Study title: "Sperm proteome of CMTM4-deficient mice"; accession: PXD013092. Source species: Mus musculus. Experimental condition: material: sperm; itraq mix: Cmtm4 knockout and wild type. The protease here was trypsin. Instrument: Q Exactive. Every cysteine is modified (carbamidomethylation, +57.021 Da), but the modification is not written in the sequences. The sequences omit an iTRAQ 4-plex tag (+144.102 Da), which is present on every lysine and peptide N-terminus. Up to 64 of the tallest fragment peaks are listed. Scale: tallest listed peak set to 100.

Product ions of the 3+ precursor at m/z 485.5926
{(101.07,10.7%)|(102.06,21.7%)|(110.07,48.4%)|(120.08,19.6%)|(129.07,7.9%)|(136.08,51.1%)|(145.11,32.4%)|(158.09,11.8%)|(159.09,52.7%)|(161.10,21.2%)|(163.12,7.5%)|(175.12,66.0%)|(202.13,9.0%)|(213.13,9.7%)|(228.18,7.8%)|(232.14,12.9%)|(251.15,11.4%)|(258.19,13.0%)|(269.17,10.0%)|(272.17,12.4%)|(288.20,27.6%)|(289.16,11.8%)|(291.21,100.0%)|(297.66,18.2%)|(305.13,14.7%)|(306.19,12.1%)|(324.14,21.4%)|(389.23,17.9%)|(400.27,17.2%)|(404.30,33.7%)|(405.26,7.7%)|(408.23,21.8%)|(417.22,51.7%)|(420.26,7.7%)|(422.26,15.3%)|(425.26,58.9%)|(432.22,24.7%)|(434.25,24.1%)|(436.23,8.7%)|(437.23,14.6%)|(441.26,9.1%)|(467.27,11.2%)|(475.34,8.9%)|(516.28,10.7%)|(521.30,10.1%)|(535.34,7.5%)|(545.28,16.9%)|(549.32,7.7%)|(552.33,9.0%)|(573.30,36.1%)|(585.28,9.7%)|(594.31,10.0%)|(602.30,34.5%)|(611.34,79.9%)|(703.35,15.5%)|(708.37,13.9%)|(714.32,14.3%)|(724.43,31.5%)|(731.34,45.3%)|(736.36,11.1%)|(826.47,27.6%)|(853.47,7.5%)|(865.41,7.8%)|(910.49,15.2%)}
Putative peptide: SGQQGEIWHLR
How sure: secure, 99%
Next best: none
Modified residues: only the fixed ones | Molecular formula: C61[13C]3H99N20[15N]O18 | Monoisotopic mass: 1453.7548 Da | Mass error: +0.8 ppm | Intensity explained: 57% | Bond coverage: 10 of 10 | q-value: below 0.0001 | Protein match: Ubiquitin carboxyl-terminal hydrolase 40 (Usp40, Q8BWR4) | Species: Mus musculus | Order taken from the database: none
Assignments:
{(101.07,10.7%) (imm. Q)|(102.06,21.7%) (imm. E)|(110.07,48.4%) (imm. H)|(120.08,19.6%) (?)|(129.07,7.9%) (?)|(136.08,51.1%) (?)|(145.11,32.4%) (cleaved tag)|(158.09,11.8%) (y1-NH3)|(159.09,52.7%) (imm. W)|(161.10,21.2%) (?)|(163.12,7.5%) (?)|(175.12,66.0%) (y1)|(202.13,9.0%) (?)|(213.13,9.7%) (y3++)|(228.18,7.8%) (?)|(232.14,12.9%) (b1)|(251.15,11.4%) (internal HL)|(258.19,13.0%) (?)|(269.17,10.0%) (?)|(272.17,12.4%) (?)|(288.20,27.6%) (y2)|(289.16,11.8%) (b2)|(291.21,100.0%) (?)|(297.66,18.2%) (y4-NH3++)|(305.13,14.7%) (?)|(306.19,12.1%) (?)|(324.14,21.4%) (internal WH)|(389.23,17.9%) (a3)|(400.27,17.2%) (?)|(404.30,33.7%) (?)|(405.26,7.7%) (?)|(408.23,21.8%) (y3-NH3)|(417.22,51.7%) (b3)|(420.26,7.7%) (?)|(422.26,15.3%) (?)|(425.26,58.9%) (y3)|(432.22,24.7%) (?)|(434.25,24.1%) (?)|(436.23,8.7%) (?)|(437.23,14.6%) (internal IWH)|(441.26,9.1%) (?)|(467.27,11.2%) (?)|(475.34,8.9%) (?)|(516.28,10.7%) (?)|(521.30,10.1%) (?)|(535.34,7.5%) (?)|(545.28,16.9%) (b4)|(549.32,7.7%) (?)|(552.33,9.0%) (?)|(573.30,36.1%) (?)|(585.28,9.7%) (b5-NH3)|(594.31,10.0%) (y4-NH3)|(602.30,34.5%) (b5)|(611.34,79.9%) (y4)|(703.35,15.5%) (a6)|(708.37,13.9%) (?)|(714.32,14.3%) (b6-NH3)|(724.43,31.5%) (y5)|(731.34,45.3%) (b6)|(736.36,11.1%) (?)|(826.47,27.6%) (?)|(853.47,7.5%) (y6)|(865.41,7.8%) (?)|(910.49,15.2%) (y7)}